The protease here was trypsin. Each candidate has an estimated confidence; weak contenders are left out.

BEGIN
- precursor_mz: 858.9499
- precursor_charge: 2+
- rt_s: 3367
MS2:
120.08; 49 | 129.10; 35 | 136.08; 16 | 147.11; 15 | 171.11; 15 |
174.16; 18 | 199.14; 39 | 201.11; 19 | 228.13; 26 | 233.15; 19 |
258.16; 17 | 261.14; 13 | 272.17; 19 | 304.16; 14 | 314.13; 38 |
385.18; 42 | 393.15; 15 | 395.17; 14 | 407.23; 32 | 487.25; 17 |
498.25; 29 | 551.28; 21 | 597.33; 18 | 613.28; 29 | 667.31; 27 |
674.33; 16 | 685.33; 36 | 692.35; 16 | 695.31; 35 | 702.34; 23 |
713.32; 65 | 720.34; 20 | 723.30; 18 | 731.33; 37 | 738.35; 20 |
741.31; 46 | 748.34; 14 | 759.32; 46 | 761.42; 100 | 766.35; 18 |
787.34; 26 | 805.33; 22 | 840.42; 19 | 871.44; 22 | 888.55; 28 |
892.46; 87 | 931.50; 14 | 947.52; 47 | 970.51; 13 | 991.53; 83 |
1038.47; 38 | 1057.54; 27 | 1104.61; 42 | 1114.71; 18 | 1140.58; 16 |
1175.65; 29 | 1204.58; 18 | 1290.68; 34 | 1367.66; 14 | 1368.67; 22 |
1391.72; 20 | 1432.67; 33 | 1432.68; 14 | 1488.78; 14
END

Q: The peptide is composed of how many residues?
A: The peptide has 16 residues.

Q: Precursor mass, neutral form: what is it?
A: Mass (neutral) 1715.885 Da, computed as (m/z − 1.00728) × 2.

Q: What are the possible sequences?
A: IDPTDALVMPIGSPYK
Chance of being right: 99%

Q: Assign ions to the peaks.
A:
- 407.23: y3
- 551.28: y5
- 761.42: y7
- 892.46: y8
- 991.53: y9
- 1104.61: y10
- 1175.65: y11
- 1290.68: y12
- 1391.72: y13
- 1488.78: y14
- 613.28: b6
- 129.10: y1-H2O
- 314.13: internal DPT
- 498.25: internal PTDAL
- 597.33: internal PTDALV
- 136.08: Imm-Y

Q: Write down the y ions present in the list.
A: y3, y5, y7, y8, y9, y10, y11, y12, y13 and y14.

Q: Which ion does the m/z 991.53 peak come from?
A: m/z 991.53 represents y9, namely the last 9 residues (VMPIGSPYK), charge 1+.

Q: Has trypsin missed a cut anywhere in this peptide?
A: None.

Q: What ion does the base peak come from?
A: The ion at m/z 761.42 is y7, corresponding to the last 7 residues (PIGSPYK), charge 1+.